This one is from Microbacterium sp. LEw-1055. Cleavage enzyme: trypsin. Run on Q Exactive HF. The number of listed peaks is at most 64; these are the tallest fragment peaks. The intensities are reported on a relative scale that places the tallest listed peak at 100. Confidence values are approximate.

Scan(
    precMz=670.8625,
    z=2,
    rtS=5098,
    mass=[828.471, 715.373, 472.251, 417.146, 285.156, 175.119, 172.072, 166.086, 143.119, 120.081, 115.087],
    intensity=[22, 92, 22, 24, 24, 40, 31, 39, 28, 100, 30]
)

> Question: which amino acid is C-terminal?
R (arginine).

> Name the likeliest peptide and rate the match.
NGLDLLGVSAPER, 0.99

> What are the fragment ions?
- 172.072: b2
- 175.119: y1
- 285.156: b3
- 472.251: y4
- 715.373: y7

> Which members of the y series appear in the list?
y1, y4 and y7.

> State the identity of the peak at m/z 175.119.
Ion: y1. m/z: 175.119. Corresponds to the last residue (R), charge 1+.

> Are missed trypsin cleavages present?
None present.